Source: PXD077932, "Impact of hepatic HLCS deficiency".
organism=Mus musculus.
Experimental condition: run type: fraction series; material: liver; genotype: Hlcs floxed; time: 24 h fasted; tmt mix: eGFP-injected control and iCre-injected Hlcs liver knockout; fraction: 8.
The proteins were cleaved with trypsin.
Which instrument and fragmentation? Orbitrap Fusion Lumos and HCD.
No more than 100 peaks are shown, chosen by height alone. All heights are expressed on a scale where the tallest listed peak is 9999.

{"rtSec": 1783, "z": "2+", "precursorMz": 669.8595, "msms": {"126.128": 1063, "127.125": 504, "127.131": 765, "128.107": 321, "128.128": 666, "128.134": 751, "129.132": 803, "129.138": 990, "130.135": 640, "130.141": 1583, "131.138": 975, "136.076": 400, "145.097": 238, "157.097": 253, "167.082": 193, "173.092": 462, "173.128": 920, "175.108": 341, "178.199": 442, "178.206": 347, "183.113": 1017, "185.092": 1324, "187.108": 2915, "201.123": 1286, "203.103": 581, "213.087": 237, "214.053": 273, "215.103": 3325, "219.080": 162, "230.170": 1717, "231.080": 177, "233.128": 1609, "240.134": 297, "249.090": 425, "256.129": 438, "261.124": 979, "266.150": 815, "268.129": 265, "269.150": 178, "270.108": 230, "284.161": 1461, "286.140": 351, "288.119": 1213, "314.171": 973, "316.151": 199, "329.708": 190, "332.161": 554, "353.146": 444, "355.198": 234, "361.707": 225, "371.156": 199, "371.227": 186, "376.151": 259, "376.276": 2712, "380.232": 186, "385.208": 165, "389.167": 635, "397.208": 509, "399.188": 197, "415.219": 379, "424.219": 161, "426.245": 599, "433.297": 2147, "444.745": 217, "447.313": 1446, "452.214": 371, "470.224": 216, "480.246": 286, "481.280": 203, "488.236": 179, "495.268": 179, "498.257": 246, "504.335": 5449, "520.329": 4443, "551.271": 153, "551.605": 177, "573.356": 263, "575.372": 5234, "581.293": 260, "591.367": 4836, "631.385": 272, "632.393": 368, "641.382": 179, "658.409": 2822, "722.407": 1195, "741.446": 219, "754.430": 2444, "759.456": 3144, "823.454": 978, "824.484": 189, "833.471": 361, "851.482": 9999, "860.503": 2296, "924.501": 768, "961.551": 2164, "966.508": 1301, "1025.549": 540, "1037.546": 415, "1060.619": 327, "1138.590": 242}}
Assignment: VTTADPYASGK(tmt)
Confidence: 99%
Formula: C56[13C]4H96N13[15N]O20
Calculated monoisotopic mass: 1337.7030 Da
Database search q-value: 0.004
Protein match: Large ribosomal subunit protein bL19m (Mrpl19, Q9D338)
Neutral mass: 1337.704 Da
Explained peaks: 851.482: y6; 591.367: y4; 520.329: y3; 376.276: y1; 754.430: y5; 433.297: y2; 230.170: whole tag; 130.141: reporter; 284.161: b3-H2O; 966.508: y7; 201.123: b2; 288.119: internal TAD; 126.128: reporter; 183.113: b2-H2O; 129.138: reporter; 131.138: reporter; 173.128: a2; 129.132: reporter; 127.131: reporter; 128.134: reporter; 128.128: reporter; 130.135: reporter; 389.167: internal TTAD; 426.245: y6++; 332.161: internal PYA; 127.125: reporter; 1037.546: y8; 136.076: imm. Y; 833.471: y6-H2O; 573.356: y4-H2O; 376.151: internal DPY; 1138.590: y9; 355.198: b4-H2O; 270.108: internal TAD-H2O; 470.224: b5-H2O; 488.236: b5